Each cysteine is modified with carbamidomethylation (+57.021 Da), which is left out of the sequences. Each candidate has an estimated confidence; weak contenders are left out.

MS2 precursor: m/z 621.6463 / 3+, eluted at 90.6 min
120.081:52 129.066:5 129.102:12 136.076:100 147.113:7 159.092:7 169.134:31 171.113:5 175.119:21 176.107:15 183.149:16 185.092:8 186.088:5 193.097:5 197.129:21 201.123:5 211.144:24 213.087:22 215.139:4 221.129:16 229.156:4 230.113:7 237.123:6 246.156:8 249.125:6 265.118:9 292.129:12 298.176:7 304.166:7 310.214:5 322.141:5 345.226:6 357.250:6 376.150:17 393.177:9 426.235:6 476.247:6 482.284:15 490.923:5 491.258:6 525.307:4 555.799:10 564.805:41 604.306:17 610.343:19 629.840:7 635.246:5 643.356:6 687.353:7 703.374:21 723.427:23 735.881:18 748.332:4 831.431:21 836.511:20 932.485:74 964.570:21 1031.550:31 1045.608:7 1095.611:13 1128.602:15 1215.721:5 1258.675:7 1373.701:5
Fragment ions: 175.119 y1; 246.156 y2; 345.226 y3; 482.284 y4; 610.343 y5; 723.427 y6; 836.511 y7; 964.570 y8; 1095.611 y9; 1258.675 y10; 629.840 y10^2; 1373.701 y11; 687.353 y11^2; 735.881 y12^2; 129.066 b2; 292.129 b3; 393.177 b4; 322.141 internal GYT; 376.150 internal PDY; 635.246 internal PDYMQ; 748.332 internal PDYMQL; 136.076 immonium Y
Likeliest peptide: AGYTPDYMQLLQHVAR
How sure: confident, 99%
Calculated monoisotopic mass: 1861.9145 Da
Precursor mass error: +1.4 ppm
Bonds covered: 14 of 15
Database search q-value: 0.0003
Source protein: Clathrin heavy chain (CHC1, A0ABP0BCQ6)
Order not fixed by the main ion series: A1-G2

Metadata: The sample was sourced from Sporothrix sp. Digestion was done with trypsin. Tandem mass spectra were obtained on Orbitrap Exploris 480 by means of HCD fragmentation.